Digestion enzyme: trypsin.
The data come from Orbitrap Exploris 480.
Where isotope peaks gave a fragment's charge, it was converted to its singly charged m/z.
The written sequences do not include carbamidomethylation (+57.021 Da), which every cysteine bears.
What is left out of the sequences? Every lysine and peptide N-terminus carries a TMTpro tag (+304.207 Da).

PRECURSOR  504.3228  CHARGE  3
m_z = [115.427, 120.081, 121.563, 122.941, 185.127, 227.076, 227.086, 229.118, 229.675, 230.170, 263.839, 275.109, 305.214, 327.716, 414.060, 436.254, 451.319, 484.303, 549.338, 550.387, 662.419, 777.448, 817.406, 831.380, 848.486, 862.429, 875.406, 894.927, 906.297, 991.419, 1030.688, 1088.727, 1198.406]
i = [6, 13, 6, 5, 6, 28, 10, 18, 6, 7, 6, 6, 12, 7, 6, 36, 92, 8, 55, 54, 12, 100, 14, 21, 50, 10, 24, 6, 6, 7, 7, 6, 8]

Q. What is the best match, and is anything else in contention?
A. MLLDALVK
ID confidence: high, 99%
Other contenders: nothing close

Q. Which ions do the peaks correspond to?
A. 451.319 = y1; 550.387 = y2; 436.254 = b1; 549.338 = b2; 662.419 = b3; 777.448 = b4; 848.486 = b5; 185.127 = AL internal; 229.118 = LD internal; 305.214 = intact tag

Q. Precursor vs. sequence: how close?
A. Since the calculated m/z is 504.3223, the error works out to +1.1 ppm.